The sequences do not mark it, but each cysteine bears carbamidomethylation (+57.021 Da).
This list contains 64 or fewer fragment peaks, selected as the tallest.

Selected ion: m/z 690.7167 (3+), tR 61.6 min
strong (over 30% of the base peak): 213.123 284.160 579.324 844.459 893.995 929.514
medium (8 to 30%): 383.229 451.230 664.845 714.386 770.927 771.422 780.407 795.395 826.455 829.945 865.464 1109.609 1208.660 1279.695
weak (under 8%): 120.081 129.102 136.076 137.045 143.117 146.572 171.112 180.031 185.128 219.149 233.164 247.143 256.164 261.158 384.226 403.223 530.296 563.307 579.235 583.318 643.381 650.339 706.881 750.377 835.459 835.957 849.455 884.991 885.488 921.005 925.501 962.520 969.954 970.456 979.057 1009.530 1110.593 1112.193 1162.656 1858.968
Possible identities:
#1 [Acetyl]-AVAVFLVYRTITDFREK	confident
Theoretical neutral mass: 2069.1310 Da
Mass error: -1.3 ppm
Residues the ladder does not order: A1-V2, T12-D13, F14-E16
Annotation:
ion	m/z
imm F	120.081
y1-H2O	129.102
imm Y	136.076
internal VA-CO	143.117
internal VA	171.112
a2	185.128
b2	213.123
internal VF-CO	219.149
internal FL-CO	233.164
internal VF	247.143
a3	256.164
internal FL	261.158
b3	284.160
b4	383.229
b5	530.296
y4	579.324
y9++	583.318
b6	643.381
y10++	664.845
y11++	714.386
y12++	770.927
y12++ isotope	771.422
y6	795.395
y13-H2O++	835.459
y13-H2O++ isotope	835.957
y13++	844.459
y14-H2O++	884.991
y14-NH3++	885.488
y14++	893.995
y15-NH3++	921.005
y15++	929.514
b16++	962.520
y8	1009.530
b10	1162.656

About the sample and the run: Biological source: Homo sapiens. Spectra were acquired by HCD fragmentation.